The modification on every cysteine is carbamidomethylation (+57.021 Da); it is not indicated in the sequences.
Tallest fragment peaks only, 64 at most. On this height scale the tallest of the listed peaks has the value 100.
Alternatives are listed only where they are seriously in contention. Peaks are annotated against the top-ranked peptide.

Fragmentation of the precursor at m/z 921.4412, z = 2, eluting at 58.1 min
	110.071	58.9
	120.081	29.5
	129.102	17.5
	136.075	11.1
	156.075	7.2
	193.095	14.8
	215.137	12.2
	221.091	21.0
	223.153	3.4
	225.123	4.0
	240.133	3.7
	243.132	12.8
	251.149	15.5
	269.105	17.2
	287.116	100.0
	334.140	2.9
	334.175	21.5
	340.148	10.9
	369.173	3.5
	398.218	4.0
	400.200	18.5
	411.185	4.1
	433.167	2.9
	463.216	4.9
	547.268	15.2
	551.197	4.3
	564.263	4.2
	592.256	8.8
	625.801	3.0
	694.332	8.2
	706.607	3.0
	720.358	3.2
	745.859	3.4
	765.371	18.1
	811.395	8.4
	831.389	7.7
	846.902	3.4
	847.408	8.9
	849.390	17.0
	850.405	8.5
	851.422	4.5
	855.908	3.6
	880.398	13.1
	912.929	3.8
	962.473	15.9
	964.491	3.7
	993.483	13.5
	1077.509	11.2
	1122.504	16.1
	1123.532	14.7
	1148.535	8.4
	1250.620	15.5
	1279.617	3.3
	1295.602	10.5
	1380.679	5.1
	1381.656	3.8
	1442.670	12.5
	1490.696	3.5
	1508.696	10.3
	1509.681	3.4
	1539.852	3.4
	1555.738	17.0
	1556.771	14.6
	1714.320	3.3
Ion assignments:
H immonium	110.071
F immonium	120.081
Y immonium	136.075
a2	193.095
internal IE-CO	215.137
b2	221.091
internal LH-CO	223.153
internal IE-H2O	225.123
internal IE	243.132
internal LH	251.149
y2-H2O	269.105
y2	287.116
internal DAF	334.140
b3	334.175
internal FLH	398.218
y3	400.200
b4	463.216
y4	547.268
a5	564.263
b5	592.256
y10++	625.801
y5	694.332
b6	720.358
y12-H2O++	745.859
y6	765.371
y13++	811.395
b7-H2O	831.389
b14++	846.902
b7	849.390
y7	880.398
p-NH3++	912.929
b8	962.473
y8	993.483
b9	1077.509
y9	1122.504
b10	1148.535
y10	1250.620
b11	1295.602
b12	1442.670
y12-H2O	1490.696
y12	1508.696
b13	1555.738
Ranking:
#1 GYIEEKELDAFFLHM 99%
Modified residues: none; Monoisotopic mass: 1840.8706 Da; Matched intensity: 81%; Bond coverage: 13 of 14; From protein: Secretagogin (SCGN, O76038); Organism: Homo sapiens; Observed mass: 1840.868 Da

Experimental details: Taxonomy: Homo sapiens. Fragmentation was carried out by HCD.